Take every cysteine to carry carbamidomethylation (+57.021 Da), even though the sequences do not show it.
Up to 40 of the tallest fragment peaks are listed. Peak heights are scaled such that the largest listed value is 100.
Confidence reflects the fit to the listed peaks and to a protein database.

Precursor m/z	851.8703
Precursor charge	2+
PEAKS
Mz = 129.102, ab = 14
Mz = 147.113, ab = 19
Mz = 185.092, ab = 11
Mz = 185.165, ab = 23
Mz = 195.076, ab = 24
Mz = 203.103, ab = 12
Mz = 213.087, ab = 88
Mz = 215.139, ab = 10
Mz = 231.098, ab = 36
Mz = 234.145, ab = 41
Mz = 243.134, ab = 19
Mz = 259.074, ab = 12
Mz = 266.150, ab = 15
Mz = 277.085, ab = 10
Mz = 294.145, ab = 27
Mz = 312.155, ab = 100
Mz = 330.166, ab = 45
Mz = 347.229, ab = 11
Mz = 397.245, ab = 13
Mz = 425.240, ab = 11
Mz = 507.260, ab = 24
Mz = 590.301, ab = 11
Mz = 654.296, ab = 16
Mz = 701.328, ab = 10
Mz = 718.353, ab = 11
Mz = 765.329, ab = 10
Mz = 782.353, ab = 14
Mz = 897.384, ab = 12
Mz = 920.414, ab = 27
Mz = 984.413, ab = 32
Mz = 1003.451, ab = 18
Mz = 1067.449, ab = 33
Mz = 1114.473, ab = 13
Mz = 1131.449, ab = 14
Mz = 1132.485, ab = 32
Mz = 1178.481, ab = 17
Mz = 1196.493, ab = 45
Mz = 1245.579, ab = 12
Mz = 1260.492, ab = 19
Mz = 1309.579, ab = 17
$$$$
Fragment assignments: y1 +K = 147.113; y2 +S = 234.145; y3 +L = 347.229; y4 +C = 507.260; y5 +M(ox) = 654.296; y6 +Q = 782.353; y7 +D = 897.384; y8 +S = 984.413; y9 +M(ox) = 1131.449; y10 +E = 1260.492; b2 +ET = 231.098; b3 +V = 330.166; y1-18 = 129.102; y5-64 = 590.301; y6-64 = 718.353; y6-17 = 765.329; y8-64 = 920.414; y9-64 = 1067.449; y10-64 = 1196.493; y11-64 = 1309.579; b2-18 = 213.087; b3-18 = 312.155; b4-18 = 425.240; b10-64 = 1132.485; b10-18 = 1178.481; a2 = 203.103; IE-28 internal = 215.139; IE internal = 243.134; EM(ox)-18 internal = 259.074; EM(ox) internal = 277.085
Sequence: ETVIEM(ox)SDQM(ox)CLSK (confident)
Modifications: oxidation on M6 and oxidation on M10
Mass error: +0.1 ppm
Cleavages seen: 12 of 13
Source protein: Translation elongation factor 2 (LOC118265757, A0A9R0CZA2)
Position in protein: 567-580
Neutral mass: 1701.726 Da
Stretches of unproven order: E1-T2

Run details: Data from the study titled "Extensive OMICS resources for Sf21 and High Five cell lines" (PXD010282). Species listed for the study: Spodoptera frugiperda and Trichoplusia ni. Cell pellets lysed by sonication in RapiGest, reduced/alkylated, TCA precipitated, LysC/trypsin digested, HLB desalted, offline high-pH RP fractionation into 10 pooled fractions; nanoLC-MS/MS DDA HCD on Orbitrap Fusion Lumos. Experimental condition: strain: Sf21; material: cells; extract: tryptic peptides, high pH reversed-phase prefractionated; method: MaxQuant Andromeda peak list, HCD FTMS. enzyme=trypsin. The software merged each recognised isotope cluster into one peak at charge 1.